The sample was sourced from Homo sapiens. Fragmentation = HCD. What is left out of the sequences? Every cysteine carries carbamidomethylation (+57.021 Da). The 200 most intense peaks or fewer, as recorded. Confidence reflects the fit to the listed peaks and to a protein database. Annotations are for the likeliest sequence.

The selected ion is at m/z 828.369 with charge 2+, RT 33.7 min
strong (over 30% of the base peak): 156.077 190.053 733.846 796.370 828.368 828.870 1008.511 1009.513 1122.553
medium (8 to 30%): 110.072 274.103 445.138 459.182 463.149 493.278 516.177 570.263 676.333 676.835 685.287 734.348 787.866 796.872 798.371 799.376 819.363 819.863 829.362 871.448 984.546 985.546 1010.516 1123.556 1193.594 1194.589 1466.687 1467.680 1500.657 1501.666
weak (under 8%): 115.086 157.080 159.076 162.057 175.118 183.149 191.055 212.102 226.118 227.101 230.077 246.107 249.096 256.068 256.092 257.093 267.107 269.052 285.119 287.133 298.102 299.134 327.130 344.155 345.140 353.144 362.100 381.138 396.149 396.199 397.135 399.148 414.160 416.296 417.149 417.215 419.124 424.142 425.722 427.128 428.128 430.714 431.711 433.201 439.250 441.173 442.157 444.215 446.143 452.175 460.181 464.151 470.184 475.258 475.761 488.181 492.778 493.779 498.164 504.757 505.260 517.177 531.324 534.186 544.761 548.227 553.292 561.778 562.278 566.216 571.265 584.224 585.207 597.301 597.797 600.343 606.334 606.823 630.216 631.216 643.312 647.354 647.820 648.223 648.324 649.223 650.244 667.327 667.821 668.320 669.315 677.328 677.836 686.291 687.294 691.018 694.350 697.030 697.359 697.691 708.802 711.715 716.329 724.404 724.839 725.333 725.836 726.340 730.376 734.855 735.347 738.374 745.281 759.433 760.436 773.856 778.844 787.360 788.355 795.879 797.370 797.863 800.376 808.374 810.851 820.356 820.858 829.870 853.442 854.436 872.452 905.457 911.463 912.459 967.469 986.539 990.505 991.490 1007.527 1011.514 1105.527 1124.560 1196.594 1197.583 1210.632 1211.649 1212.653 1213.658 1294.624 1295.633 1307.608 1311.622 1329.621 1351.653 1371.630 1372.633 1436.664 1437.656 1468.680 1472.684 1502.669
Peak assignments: 156.077 = y1+ | 285.119 = y2+ | 414.160 = y3+ | 570.263 = y4+ | 685.287 = y5+ | 798.371 = y6+ | 911.463 = y7+ | 1008.511 = y8+ | 504.757 = y8++ | 1122.553 = y9+ | 561.778 = y9++ | 1193.594 = y10+ | 597.301 = y10++ | 1294.624 = y11+ | 647.820 = y11++ | 1351.653 = y12+ | 676.333 = y12++ | 745.281 = b7+ | 1371.630 = b12+ | 1500.657 = b13+ | 267.107 = y2-H2O+ | 396.149 = y3-H2O+ | 990.505 = y8-H2O+ | 991.490 = y8-NH3+ | 1105.527 = y9-NH3+ | 667.327 = y12-H2O++ | 667.821 = y12-NH3++ | 724.839 = y13-NH3++ | 1436.664 = b13-CH4SO+ | 1472.684 = a13+ | 796.370 = parent-CH4SO++ | 819.363 = parent-H2O++ | 819.863 = parent-NH3++ | 828.368 = parent++ | 159.076 = int. GT | 212.102 = int. NP | 287.133 = int. TAN | 344.155 = int. NGTA | 110.072 = H immonium | 157.080 = y1+ M+1 | 505.260 = y8++ M+1 | 562.278 = y9++ M+1 | 571.265 = y4+ M+1 | 648.324 = y11++ M+1 | 668.320 = y12-NH3++ M+1 | 676.835 = y12++ M+1 | 686.291 = y5+ M+1 | 687.294 = y5+ M+2 | 796.872 = parent-CH4SO++ M+1 | 797.370 = parent-CH4SO++ M+2 | 799.376 = y6+ M+1 | 800.376 = y6+ M+2 | 828.870 = parent++ M+1 | 912.459 = y7+ M+1 | 1009.513 = y8+ M+1 | 1010.516 = y8+ M+2 | 1011.514 = y8+ M+3 | 1123.556 = y9+ M+1 | 1124.560 = y9+ M+2 | 1194.589 = y10+ M+1 | 1295.633 = y11+ M+1 | 1372.633 = b12+ M+1 | 1437.656 = b13-CH4SO+ M+1 | 1501.666 = b13+ M+1 | 1502.669 = b13+ M+2
Likeliest peptide: (carb)-M(ox)NGTANPLLDREEH [90%]
Monoisotopic mass: 1654.7369 Da | Bond coverage: 12 of 13 | Protein match: ELL-associated factor 1 (EAF1, Q96JC9) | Protein's organism: Homo sapiens | Order not shown by the fragments: M1-N2